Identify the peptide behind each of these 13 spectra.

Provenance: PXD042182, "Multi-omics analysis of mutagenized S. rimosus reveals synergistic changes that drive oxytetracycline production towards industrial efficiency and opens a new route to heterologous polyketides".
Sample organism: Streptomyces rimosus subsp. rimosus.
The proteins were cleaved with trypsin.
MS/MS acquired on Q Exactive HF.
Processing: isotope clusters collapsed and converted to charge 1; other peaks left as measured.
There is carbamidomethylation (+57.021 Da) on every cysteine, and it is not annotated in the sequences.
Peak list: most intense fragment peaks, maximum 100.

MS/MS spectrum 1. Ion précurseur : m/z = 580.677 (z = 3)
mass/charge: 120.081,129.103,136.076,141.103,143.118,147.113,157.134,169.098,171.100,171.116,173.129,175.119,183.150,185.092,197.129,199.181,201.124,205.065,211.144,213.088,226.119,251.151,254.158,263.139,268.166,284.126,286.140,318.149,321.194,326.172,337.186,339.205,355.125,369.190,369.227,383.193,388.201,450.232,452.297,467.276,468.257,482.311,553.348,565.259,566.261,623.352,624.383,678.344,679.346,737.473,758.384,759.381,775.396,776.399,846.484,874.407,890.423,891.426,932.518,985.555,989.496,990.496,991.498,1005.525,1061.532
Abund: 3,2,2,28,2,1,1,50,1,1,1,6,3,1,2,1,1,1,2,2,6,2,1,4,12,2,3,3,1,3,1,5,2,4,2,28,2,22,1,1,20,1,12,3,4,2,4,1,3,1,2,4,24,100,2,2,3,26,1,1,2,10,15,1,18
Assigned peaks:
175.12 → y1
369.23 → y3
482.31 → y4
553.35 → y5
624.38 → y6
737.47 → y7
201.12 → b2
623.35 → b6
985.56 → b10-18
173.13 → a2
Top hit: VTHATLPPSVLAALPPR
Assignment confidence: 0.90
Other candidates: nothing close

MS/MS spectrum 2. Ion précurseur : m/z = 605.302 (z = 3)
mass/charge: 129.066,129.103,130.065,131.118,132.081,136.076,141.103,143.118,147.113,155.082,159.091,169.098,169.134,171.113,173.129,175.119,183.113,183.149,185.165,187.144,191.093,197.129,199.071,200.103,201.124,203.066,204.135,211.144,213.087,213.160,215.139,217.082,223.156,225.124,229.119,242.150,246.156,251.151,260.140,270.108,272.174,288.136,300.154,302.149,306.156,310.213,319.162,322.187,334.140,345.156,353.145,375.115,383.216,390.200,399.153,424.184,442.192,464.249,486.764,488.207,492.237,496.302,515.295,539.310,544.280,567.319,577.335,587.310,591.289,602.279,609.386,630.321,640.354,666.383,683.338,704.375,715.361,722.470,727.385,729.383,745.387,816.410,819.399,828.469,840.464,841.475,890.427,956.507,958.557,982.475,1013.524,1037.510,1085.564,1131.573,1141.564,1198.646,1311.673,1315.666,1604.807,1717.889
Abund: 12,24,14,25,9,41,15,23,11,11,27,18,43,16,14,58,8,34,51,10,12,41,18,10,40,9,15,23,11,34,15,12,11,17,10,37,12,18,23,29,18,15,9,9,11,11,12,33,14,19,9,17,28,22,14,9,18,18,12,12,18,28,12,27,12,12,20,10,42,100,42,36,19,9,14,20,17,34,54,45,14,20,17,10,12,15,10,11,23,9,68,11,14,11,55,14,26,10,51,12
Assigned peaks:
147.11 → y1
204.14 → y2
319.16 → y3
390.20 → y4
602.28 → y6
715.36 → y7
816.41 → y8
1131.57 → y11
242.15 → b2
683.34 → b7
129.10 → y1-18
225.12 → b2-17
Top hit: LQPGDTAPAFTLPDADGK
Assignment confidence: 0.90
Other candidates: nothing close

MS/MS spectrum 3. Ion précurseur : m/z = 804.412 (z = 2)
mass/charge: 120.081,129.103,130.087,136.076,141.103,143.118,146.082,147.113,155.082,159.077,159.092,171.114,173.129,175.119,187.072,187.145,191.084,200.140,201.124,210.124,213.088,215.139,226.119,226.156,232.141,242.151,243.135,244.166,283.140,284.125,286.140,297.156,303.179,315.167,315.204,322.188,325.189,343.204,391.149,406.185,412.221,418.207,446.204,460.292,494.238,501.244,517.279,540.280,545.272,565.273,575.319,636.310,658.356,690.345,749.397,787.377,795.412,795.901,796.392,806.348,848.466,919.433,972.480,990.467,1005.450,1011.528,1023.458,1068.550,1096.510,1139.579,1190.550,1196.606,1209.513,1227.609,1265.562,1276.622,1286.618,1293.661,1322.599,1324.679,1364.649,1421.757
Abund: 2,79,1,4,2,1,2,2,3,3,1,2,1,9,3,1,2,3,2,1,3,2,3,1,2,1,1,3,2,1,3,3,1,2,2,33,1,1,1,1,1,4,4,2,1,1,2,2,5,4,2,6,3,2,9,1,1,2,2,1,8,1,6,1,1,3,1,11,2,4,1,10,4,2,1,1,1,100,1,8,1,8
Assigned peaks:
175.12 → y1
322.19 → y2
494.24 → y4
565.27 → y5
636.31 → y6
749.40 → y7
848.47 → y8
1011.53 → y9
1068.55 → y10
1139.58 → y11
1196.61 → y12
1293.66 → y13
1421.76 → y14
187.07 → b2
315.17 → b3
412.22 → b4
540.28 → b6
297.16 → b3-18
159.08 → a2
795.41 → precursor-18^2
795.90 → precursor-17^2
155.08 → internal PG
200.14 → internal AK
226.12 → internal PGA
226.16 → internal KP
283.14 → internal PGAG
446.20 → internal PGAGY
545.27 → internal PGAGYV
120.08 → F immonium
136.08 → Y immonium
Top hit: DAKPGAGYVLAAGDFR
Assignment confidence: 0.99
Other candidates: nothing close

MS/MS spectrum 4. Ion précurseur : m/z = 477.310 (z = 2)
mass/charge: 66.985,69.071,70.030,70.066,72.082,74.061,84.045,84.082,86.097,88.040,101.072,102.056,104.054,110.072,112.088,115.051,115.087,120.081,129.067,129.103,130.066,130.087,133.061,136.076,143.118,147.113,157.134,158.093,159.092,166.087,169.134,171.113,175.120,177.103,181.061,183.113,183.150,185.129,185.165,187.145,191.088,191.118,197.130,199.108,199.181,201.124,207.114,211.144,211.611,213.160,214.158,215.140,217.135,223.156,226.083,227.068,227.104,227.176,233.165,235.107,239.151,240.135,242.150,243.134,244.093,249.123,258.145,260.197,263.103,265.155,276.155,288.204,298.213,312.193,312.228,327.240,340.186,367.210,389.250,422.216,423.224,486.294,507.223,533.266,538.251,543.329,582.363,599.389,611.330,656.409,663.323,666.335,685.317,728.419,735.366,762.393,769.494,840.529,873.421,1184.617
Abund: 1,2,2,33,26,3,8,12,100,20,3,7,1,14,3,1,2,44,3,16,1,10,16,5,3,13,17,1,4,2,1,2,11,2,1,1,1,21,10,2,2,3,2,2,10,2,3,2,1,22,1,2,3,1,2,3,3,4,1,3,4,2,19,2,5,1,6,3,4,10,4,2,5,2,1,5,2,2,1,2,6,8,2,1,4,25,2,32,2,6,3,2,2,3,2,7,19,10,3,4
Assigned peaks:
175.12 → y1
288.20 → y2
389.25 → y3
599.39 → y5
769.49 → y7
840.53 → y8
185.13 → b2
242.15 → b3
158.09 → y1-17
582.36 → y5-17
157.13 → a2
214.16 → a3
312.19 → internal PLT
70.07 → P immonium
74.06 → T immonium
86.10 → L/I immonium
112.09 → R-17 immonium
Top hit: IAGLPLTLR
Assignment confidence: 0.99
Other candidates: nothing close

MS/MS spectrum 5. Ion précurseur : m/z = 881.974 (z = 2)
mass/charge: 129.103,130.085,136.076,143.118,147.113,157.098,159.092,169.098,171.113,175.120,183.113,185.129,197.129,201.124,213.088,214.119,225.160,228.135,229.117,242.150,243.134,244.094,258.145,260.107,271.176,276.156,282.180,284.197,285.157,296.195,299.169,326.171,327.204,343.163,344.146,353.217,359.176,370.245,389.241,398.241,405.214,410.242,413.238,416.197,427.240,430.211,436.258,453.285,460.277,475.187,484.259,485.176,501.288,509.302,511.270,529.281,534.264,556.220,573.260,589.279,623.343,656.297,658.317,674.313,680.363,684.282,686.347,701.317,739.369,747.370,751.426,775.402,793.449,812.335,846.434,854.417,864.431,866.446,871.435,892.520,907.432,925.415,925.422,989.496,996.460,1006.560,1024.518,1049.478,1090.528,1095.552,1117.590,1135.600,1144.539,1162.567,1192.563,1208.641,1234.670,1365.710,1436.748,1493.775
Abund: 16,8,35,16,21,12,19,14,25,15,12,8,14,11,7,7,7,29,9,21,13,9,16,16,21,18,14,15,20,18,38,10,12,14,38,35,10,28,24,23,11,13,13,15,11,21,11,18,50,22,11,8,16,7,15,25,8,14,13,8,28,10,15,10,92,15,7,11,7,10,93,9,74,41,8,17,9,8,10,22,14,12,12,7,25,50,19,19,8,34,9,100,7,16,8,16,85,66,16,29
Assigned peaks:
147.11 → y1
276.16 → y2
389.24 → y3
460.28 → y4
623.34 → y5
680.36 → y6
793.45 → y7
892.52 → y8
1006.56 → y9
1135.60 → y10
1234.67 → y11
1365.71 → y12
1436.75 → y13
1493.78 → y14
157.10 → b2
327.20 → b4
398.24 → b5
529.28 → b6
871.44 → b9
130.09 → y1-17
258.15 → y2-18
1117.59 → y10-18
511.27 → b6-18
854.42 → b9-17
129.10 → a2
370.25 → a5
501.29 → a6
143.12 → internal GL-28
171.11 → internal GL
185.13 → internal AL
201.12 → internal VE-28
214.12 → internal NV
228.14 → internal GLG
229.12 → internal VE
242.15 → internal LGA
243.13 → internal LE
244.09 → internal EN
260.11 → internal GAM
299.17 → internal GLGA
343.16 → internal VEN
359.18 → internal GAMV
405.21 → internal LGYA
136.08 → Y immonium
Top hit: VGLGAMVENVLGYALEK
Assignment confidence: 0.99
Other candidates: nothing close

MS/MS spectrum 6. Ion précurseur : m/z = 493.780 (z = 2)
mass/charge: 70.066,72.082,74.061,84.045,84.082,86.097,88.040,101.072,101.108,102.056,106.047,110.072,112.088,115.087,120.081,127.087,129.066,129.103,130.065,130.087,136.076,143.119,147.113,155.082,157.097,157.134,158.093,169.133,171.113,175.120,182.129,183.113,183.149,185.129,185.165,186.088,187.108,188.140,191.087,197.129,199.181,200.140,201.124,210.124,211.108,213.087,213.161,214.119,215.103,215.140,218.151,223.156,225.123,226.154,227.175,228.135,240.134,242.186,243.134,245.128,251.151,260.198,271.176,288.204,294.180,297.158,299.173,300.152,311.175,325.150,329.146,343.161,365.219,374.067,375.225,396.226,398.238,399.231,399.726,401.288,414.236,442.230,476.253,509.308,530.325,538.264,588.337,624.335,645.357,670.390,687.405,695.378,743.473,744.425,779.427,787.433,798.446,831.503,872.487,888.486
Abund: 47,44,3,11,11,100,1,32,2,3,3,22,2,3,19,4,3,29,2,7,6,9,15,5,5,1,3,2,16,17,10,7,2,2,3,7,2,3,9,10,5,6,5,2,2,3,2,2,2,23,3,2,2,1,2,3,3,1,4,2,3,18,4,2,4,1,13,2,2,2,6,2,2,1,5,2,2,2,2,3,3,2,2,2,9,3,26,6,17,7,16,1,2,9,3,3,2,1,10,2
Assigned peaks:
175.12 → y1
288.20 → y2
401.29 → y3
530.33 → y4
645.36 → y5
744.43 → y6
243.13 → b2
158.09 → y1-17
271.18 → y2-17
225.12 → b2-18
102.06 → a1
215.14 → a2
72.08 → V immonium
84.05 → E-18 immonium
86.10 → L/I immonium
88.04 → D immonium
112.09 → R-17 immonium
Top hit: EIVDELLR
Assignment confidence: 0.99
Other candidates: nothing close

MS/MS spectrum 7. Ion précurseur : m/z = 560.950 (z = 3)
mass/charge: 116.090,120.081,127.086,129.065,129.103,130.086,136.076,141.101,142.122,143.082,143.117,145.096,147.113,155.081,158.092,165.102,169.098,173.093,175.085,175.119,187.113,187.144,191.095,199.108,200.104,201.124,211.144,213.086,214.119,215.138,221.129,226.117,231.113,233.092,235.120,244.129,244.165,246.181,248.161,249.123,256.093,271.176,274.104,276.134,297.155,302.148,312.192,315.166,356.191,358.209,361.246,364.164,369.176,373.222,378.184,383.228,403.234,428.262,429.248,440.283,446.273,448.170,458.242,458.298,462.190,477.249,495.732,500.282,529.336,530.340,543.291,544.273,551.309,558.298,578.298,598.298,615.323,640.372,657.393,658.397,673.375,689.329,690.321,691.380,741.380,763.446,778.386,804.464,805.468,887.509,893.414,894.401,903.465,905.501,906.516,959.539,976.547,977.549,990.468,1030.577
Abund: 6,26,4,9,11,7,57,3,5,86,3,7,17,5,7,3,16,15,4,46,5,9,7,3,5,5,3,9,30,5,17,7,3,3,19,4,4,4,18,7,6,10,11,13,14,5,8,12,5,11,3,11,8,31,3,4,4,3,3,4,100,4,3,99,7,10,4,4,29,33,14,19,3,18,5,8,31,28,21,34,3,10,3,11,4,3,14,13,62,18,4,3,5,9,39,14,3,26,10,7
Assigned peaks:
175.12 → y1
373.22 → y3
187.11 → y3^2
558.30 → y5
615.32 → y6
778.39 → y7
893.41 → y8
990.47 → y9
495.73 → y9^2
215.14 → b2
312.19 → b3
578.30 → b5
691.38 → b6
903.47 → b8
158.09 → y1-17
356.19 → y3-17
214.12 → y4-17^2
598.30 → y6-17
673.38 → b6-18
187.14 → a2
364.16 → internal PHE
477.25 → internal PHEL
689.33 → internal PHELPD
136.08 → Y immonium
Top hit: LTPHELPDYGNAPTR
Assignment confidence: 0.99
Other candidates: nothing close

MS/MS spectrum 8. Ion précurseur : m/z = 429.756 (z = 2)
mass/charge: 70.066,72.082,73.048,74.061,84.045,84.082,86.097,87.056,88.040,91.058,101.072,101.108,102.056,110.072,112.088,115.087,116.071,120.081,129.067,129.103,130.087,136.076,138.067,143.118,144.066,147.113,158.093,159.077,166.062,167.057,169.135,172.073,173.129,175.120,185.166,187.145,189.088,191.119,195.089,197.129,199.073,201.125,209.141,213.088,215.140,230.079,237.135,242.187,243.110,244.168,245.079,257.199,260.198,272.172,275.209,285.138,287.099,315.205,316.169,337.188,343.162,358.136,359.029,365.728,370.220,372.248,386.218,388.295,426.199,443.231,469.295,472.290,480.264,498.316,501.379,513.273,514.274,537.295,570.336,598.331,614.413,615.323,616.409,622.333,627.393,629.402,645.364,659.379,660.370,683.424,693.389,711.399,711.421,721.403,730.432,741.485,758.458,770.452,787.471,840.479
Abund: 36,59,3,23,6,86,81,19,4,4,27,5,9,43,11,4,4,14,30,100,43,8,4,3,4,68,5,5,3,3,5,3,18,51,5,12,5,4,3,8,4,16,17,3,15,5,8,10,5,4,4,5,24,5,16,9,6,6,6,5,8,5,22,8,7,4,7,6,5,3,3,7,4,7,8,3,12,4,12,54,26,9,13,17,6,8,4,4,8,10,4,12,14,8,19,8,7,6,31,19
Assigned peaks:
147.11 → y1
275.21 → y2
388.30 → y3
501.38 → y4
616.41 → y5
365.73 → y6^2
787.47 → y7
129.07 → b2
243.11 → b3
358.14 → b4
129.10 → y1-18
130.09 → y1-17
257.20 → y2-18
770.45 → y7-17
101.07 → a2
287.10 → internal GND
343.16 → internal NDL
84.08 → K-17 immonium
86.10 → L/I immonium
87.06 → N immonium
88.04 → D immonium
101.11 → K immonium
Top hit: AGNDLLKK
Assignment confidence: 0.99
Other candidates: nothing close

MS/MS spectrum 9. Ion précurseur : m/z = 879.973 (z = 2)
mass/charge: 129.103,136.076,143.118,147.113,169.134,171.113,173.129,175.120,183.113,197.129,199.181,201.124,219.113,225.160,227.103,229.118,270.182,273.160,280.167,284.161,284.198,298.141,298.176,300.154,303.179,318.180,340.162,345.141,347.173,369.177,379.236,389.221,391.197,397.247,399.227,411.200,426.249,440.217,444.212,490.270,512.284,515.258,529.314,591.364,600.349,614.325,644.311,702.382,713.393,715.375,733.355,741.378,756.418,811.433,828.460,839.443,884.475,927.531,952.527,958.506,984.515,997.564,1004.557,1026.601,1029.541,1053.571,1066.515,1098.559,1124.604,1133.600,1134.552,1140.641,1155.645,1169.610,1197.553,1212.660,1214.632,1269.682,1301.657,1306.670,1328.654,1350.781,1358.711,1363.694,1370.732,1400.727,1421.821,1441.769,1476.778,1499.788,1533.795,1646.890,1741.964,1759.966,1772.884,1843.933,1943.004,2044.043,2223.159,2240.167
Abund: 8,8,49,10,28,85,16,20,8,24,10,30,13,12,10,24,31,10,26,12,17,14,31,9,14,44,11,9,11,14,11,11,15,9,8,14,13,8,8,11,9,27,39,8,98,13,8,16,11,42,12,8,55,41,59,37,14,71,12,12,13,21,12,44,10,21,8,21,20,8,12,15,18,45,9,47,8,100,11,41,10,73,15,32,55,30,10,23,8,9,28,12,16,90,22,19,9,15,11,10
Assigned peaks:
175.12 → y1
529.31 → y5
600.35 → y6
715.38 → y7
828.46 → y8
927.53 → y9
1026.60 → y10
1155.65 → y11
1212.66 → y12
1269.68 → y13
1370.73 → y14
1441.77 → y15
171.11 → b2
318.18 → b3
389.22 → b4
490.27 → b5
733.36 → b8
512.28 → y5-17
811.43 → y8-17
143.12 → a2
280.17 → internal PLS-18
298.18 → internal PLS
300.15 → internal LDA
345.14 → internal TGGE
399.23 → internal VLDA
Top hit: AVFATGGEVVLDAPLSGR
Assignment confidence: 0.90
Other candidates: nothing close

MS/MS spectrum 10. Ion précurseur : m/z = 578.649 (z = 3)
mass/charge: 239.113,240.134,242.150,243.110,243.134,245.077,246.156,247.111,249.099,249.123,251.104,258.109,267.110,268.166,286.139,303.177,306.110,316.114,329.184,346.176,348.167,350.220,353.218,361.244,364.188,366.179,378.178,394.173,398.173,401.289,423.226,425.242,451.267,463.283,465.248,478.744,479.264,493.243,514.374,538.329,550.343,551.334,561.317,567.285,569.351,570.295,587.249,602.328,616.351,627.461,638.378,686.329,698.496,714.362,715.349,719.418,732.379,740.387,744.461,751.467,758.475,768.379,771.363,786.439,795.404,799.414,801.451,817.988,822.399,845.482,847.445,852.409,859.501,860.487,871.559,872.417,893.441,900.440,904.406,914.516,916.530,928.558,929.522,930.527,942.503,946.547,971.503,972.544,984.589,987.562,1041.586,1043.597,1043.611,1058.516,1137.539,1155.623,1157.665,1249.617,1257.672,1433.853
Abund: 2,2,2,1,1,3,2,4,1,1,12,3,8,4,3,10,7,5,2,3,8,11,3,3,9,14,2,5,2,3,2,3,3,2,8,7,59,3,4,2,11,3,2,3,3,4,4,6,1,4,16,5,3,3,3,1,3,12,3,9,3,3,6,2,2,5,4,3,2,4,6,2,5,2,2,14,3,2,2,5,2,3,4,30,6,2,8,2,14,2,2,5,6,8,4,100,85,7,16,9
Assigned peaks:
638.38 → y6
751.47 → y7
914.52 → y8
1257.67 → y13
251.10 → b2
364.19 → b3
570.30 → y12-17^2
346.18 → b3-18
Top hit: SYLITGGAGYIGAHVVR
Assignment confidence: 0.90
Other candidates: nothing close

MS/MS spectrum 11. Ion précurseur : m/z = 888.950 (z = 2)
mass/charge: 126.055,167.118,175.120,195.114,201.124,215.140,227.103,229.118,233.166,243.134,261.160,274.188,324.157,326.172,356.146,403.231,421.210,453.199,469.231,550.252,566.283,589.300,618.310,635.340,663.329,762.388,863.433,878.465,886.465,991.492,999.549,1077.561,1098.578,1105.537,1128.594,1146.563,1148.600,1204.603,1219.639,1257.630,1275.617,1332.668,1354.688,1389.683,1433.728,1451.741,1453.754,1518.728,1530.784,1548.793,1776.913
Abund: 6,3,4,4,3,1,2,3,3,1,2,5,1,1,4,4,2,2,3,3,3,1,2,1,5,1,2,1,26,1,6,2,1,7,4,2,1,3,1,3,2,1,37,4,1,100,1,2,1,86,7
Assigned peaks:
175.12 → y1
274.19 → y2
403.23 → y3
589.30 → y5
886.47 → y8
999.55 → y9
1128.59 → y10
1257.63 → y11
1354.69 → y12
1451.74 → y13
1548.79 → y14
229.12 → b2
326.17 → b3
1433.73 → y13-18
1530.78 → y14-18
201.12 → a2
1776.91 → precursor
167.12 → internal PP-28
195.11 → internal PP
215.14 → internal EL-28
227.10 → internal PE
243.13 → internal EL
324.16 → internal PPE
356.15 → internal PEE
421.21 → internal PPPE
453.20 → internal PPEE
469.23 → internal PEEL
550.25 → internal PPPEE
566.28 → internal PPEEL
Top hit: EVPPPEELPTVADEVR
Assignment confidence: 0.99
Other candidates: nothing close

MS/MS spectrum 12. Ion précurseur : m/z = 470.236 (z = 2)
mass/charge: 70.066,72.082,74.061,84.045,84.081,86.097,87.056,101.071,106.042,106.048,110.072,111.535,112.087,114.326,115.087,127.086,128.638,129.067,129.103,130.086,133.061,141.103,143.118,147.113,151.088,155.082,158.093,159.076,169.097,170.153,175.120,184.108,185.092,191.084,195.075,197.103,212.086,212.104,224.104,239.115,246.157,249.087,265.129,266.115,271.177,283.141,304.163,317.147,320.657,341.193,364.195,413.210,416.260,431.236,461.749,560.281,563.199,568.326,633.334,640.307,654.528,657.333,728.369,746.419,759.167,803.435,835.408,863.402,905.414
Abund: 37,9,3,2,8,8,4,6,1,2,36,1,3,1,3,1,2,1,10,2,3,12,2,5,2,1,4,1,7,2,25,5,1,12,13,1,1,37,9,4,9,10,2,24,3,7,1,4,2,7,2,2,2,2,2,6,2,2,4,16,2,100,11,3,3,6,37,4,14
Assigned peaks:
133.06 → y1
317.15 → y3
560.28 → y5
657.33 → y6
728.37 → y7
212.10 → b2
283.14 → b3
640.31 → y6-17
320.66 → y6-17^2
195.08 → b2-17
265.13 → b3-18
266.12 → b3-17
87.06 → a1
184.11 → a2
141.10 → internal PA-28
169.10 → internal PA
185.09 → internal PS
341.19 → internal PSR
70.07 → P immonium
112.09 → R-17 immonium
Top hit: NPAPSRPSN
Assignment confidence: 0.99
Other candidates: nothing close

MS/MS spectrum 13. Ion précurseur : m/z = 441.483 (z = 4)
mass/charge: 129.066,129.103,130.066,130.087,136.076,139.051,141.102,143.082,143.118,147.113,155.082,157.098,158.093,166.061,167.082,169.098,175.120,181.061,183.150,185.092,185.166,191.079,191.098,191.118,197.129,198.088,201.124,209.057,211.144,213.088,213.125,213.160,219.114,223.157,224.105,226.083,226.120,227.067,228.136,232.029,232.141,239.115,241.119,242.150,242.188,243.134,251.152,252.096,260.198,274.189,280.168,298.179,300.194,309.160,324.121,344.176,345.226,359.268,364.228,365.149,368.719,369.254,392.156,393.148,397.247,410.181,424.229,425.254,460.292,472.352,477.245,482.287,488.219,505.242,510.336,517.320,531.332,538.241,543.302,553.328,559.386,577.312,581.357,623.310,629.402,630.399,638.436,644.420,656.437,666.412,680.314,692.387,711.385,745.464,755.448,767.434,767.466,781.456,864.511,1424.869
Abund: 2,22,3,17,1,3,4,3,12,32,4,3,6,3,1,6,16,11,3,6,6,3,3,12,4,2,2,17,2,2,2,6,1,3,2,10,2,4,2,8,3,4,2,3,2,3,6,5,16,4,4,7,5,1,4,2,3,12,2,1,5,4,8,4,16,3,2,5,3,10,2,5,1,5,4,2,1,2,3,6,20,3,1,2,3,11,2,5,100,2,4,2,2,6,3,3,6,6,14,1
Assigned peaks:
175.12 → y1
232.14 → y2
345.23 → y3
482.29 → y4
553.33 → y5
666.41 → y6
219.11 → b2
158.09 → y1-17
191.12 → a2
Top hit: AFAAAHGGSAGAQLAHIGR
Assignment confidence: 0.90
Other candidates: nothing close